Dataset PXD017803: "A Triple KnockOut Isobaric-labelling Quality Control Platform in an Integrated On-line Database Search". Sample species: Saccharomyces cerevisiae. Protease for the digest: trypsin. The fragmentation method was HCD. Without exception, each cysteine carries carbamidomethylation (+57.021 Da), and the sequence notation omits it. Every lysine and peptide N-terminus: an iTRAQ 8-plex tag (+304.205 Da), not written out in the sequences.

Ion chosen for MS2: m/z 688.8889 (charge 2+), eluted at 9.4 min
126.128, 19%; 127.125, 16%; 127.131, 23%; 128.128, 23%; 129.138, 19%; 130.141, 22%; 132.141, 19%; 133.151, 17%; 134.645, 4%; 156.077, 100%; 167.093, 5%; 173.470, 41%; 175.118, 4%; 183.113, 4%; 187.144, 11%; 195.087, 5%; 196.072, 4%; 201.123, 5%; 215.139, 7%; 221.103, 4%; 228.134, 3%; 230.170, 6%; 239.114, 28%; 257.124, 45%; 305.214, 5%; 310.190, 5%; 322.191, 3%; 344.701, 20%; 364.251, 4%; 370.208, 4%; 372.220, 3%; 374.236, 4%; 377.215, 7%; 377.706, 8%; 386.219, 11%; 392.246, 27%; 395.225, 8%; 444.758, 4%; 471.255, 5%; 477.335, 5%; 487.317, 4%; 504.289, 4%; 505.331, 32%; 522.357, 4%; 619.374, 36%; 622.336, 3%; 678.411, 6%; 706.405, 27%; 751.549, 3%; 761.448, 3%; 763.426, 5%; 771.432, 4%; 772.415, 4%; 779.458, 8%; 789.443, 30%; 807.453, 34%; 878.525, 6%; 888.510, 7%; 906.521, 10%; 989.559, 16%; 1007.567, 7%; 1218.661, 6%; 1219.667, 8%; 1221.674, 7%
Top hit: SLNSTVTITH
Confidence in the match: 99%
Close rivals: -
Share of listed intensity explained: 57%; Bond coverage: 9 of 9; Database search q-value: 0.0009; From protein: C-1-tetrahydrofolate synthase, cytoplasmic (ADE3, P07245); Residues: 184-193; Peptide ends: one end was not made by the enzyme
Peaks accounted for:
156.077	y1
257.124	y2
619.374	b3
807.453	b5
505.331	b2
789.443	b5-H2O
239.114	y2-H2O
706.405	b4
392.246	b1
989.559	b7-H2O
187.144	int. TI-CO
906.521	b6
779.458	a5
1007.567	b7
215.139	int. TI
888.510	b6-H2O
678.411	a4
878.525	a6
305.214	intact tag
201.123	int. TV
477.335	a2
471.255	y4
183.113	int. TV-H2O
370.208	y3
364.251	a1
487.317	b2-H2O
228.134	int. LN